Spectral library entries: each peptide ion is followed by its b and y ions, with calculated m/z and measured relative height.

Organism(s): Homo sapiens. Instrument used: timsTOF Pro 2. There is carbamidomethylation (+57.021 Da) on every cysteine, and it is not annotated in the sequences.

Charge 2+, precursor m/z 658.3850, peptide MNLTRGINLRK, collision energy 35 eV
- 246.091 | 999 "b2"
- 359.175 | 733 "b3"
- 530.341 | 654 "y4"
- 643.425 | 712 "y5"
- 673.345 | 532 "b6"
- 700.446 | 402 "y6"
- 900.472 | 560 "b8"
- 1013.556 | 417 "b9"
- 1169.657 | 503 "b10"

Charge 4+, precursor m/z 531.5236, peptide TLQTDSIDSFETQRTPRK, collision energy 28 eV
- 215.139 | 61 "b2"
- 343.198 | 77 "b3"
- 400.267 | 77 "y3"
- 443.764 | 57 "y7++"
- 444.245 | 73 "b4"
- 501.314 | 60 "y4"
- 508.286 | 227 "y8++"
- 559.272 | 64 "b5"
- 581.820 | 148 "y9++"
- 625.336 | 282 "y10++"
- 646.304 | 109 "b6"
- 682.849 | 999 "y11++"
- 739.392 | 160 "y12++"
- 759.388 | 73 "b7"
- 782.908 | 60 "y13++"
- 840.421 | 55 "y14++"
- 862.410 | 19 "b15++"
- 874.415 | 55 "b8"
- 890.945 | 66 "y15++"
- 954.974 | 40 "y16++"
- 961.447 | 32 "b9"

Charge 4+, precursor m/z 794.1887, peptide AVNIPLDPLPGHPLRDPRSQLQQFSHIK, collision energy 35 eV
- 285.156 | 407 "b3"
- 398.240 | 804 "b4"
- 495.293 | 281 "b5"
- 608.377 | 33 "b6"
- 723.404 | 329 "b7"
- 734.905 | 999 "y12++"
- 853.473 | 377 "b16++"
- 1215.648 | 293 "y10"
- 1468.802 | 129 "y12"

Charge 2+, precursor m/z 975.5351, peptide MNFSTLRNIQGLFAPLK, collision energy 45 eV
- 357.250 | 999 "y3"
- 393.159 | 466 "b3"
- 428.287 | 899 "y4"
- 575.355 | 539 "y5"
- 581.239 | 586 "b5"
- 688.439 | 679 "y6"
- 745.461 | 719 "y7"
- 1077.551 | 293 "b9"
- 1100.646 | 599 "y10"
- 1205.609 | 67 "b10"
- 1262.631 | 393 "b11"
- 1369.831 | 386 "y12"
- 1375.715 | 420 "b12"
- 1522.783 | 87 "b13"
- 1593.821 | 206 "b14"

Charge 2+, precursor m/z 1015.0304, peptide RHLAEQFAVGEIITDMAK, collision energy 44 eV
- 464.217 | 433 "y4"
- 565.265 | 999 "y5"
- 607.331 | 874 "b5"
- 678.349 | 466 "y6"
- 953.495 | 450 "b8"
- 1109.585 | 92 "b10"
- 1351.712 | 350 "b12"
- 1422.730 | 425 "y13"

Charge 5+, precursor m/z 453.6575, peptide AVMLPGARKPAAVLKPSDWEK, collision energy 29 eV
- 445.224 | 274 "y7++"
- 462.235 | 179 "y3"
- 569.312 | 139 "b6"
- 577.262 | 131 "y4"
- 586.819 | 97 "y10++"
- 631.874 | 133 "b13++"
- 640.349 | 129 "b7"
- 664.294 | 195 "y5"
- 752.463 | 129 "b15++"
- 761.346 | 999 "y6"
- 848.481 | 131 "y15++"
- 889.441 | 66 "y7"
- 925.518 | 211 "y17++"
- 1002.525 | 135 "y8"

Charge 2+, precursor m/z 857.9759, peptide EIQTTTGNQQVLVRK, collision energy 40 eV
- 371.193 | 980 "b3"
- 472.240 | 620 "b4"
- 515.366 | 694 "y4"
- 674.336 | 601 "b6"
- 870.552 | 333 "y7"
- 1041.616 | 611 "y9"
- 1142.664 | 999 "y10"
- 1200.585 | 740 "b11"
- 1243.712 | 805 "y11"

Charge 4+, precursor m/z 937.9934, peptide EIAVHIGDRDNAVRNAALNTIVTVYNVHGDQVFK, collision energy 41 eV
- 294.181 | 999 "y2"
- 393.250 | 368 "y3"
- 603.799 | 758 "y10++"
- 610.805 | 545 "b11++"
- 636.335 | 402 "y5"
- 693.357 | 551 "y6"
- 830.416 | 844 "y7"
- 917.478 | 700 "y16++"
- 929.484 | 276 "y8"
- 1066.054 | 511 "b20++"
- 1206.590 | 247 "y10"
- 1272.188 | 339 "b24++"
- 1505.775 | 63 "y13"